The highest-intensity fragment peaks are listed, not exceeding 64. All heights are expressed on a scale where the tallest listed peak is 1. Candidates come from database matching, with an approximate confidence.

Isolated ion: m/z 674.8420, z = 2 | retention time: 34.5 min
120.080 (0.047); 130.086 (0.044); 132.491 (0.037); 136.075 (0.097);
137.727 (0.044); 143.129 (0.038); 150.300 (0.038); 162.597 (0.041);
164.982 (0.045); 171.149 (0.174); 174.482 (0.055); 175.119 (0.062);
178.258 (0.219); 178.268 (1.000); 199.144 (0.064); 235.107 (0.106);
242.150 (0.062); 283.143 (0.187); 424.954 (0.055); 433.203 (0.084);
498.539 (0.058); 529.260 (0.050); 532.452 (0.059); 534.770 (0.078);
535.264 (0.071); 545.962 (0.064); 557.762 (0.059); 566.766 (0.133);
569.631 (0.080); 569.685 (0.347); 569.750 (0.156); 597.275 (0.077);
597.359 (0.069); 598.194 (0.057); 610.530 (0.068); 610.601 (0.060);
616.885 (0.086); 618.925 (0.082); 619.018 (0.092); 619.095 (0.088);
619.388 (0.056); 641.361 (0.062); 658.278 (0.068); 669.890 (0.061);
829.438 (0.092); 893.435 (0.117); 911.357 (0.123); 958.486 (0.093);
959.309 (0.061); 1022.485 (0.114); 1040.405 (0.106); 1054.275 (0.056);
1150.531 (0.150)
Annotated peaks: [(171.149, "a2"), (175.119, "y1"), (199.144, "b2"), (433.203, "y3"), (566.766, "y9-18(2+)"), (829.438, "y7-64"), (893.435, "y7"), (958.486, "y8-64"), (1022.485, "y8"), (1150.531, "y9")]
Likeliest peptide: VVQETM(ox)LVEER [near certain, 99%]
Elemental formula: C56H97N15O21S; Calculated monoisotopic mass: 1347.6704 Da; Precursor mass error: -0.7 ppm; Backbone bonds with an ion: 5 of 10; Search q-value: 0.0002; Source protein: Erythrocyte membrane protein band 4.1 like 3 (EPB41L3, A0A2I3LM92)

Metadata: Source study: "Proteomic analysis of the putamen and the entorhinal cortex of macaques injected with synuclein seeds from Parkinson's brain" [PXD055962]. Baboons were injected in the striatum with small or large alpha-synuclein proteopathic seeds purified from Parkinson's disease brains to study prion-like spreading in primates. Proteomics of the putamen (local) and entorhinal cortex (distant) was performed to assess temporal and spatial responses to seed injection. Sample conditions: organism: Papio (baboon). Proteins were proteolysed with trypsin. MS2 spectra: HCD, acquired on Orbitrap Fusion Lumos.